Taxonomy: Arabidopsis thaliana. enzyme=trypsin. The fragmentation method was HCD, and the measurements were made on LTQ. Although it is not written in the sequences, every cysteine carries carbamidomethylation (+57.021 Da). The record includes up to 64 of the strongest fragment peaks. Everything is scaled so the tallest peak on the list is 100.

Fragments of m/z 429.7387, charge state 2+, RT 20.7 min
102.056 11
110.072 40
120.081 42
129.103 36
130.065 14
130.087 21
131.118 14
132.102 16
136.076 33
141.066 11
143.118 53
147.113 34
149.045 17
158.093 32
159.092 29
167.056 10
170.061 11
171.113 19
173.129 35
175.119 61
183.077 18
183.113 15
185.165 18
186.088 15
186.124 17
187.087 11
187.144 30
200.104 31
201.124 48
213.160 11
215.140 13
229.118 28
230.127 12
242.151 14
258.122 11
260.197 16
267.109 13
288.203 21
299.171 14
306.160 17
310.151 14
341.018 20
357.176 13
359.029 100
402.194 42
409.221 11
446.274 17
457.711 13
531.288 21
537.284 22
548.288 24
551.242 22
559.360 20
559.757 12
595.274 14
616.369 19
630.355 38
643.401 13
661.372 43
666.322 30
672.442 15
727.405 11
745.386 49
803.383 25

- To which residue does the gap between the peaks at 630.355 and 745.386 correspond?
  The spacing of 115.031 matches aspartate (D), whose residue mass is 115.027.

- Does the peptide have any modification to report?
  No, nothing to report.

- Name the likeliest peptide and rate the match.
  IDVNELR, probability 95%

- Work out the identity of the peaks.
  175.119 y1 +R
288.203 y2 +L
531.288 y4 +NE
630.355 y5 +V
745.386 y6 +D
229.118 b2 +ID
158.093 y1-NH3
201.124 a2
102.056 E immonium